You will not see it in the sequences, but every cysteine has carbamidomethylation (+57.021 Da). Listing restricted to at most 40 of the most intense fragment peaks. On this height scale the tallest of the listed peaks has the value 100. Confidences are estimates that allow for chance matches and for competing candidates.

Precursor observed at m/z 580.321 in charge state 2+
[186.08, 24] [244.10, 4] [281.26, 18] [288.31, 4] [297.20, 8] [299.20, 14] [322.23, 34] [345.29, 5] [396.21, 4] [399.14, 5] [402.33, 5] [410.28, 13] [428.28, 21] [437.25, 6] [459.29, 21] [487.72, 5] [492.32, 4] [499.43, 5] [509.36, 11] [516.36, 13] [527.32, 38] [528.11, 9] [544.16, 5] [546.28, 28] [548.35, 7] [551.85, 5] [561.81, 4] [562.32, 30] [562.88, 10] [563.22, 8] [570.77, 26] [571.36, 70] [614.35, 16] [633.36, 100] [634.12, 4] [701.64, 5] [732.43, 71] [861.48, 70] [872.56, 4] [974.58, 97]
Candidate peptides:
1) GKLEVSSGNLR (99%)
Formula: C48H86N16O17
Calculated mass: 1158.6357 Da
Share of listed intensity explained: 77%
Taxon: Prymnesium parvum
Neutral mass: 1158.627 Da
Termini: one end was not made by the enzyme
Order taken from the database: L10-R11
Fragment annotation: b2 (186.08) | b3-H2O (281.26) | y2 (288.31) | b3 (299.20) | y3 (402.33) | b4-H2O (410.28) | b4 (428.28) | y4 (459.29) | y9 2+ (487.72) | a5 (499.43) | b5-H2O (509.36) | b5 (527.32) | y5 (546.28) | y10 2+ (551.85) | precursor-H2O 2+ (571.36) | b6 (614.35) | y6 (633.36) | y7 (732.43) | y8 (861.48) | b9 (872.56) | y9 (974.58)

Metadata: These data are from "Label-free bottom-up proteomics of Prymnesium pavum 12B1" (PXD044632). The analysed material came from Prymnesium parvum. Experimental condition: strain: 12B1; material: lyophilized cell pellet; extract: tryptic peptides (urea/SDS lysate). Protein digestion was performed with trypsin. Note that the data were acquired on Orbitrap Fusion with CID fragmentation. Fragments were measured at unit resolution, so match them within 0.5 m/z.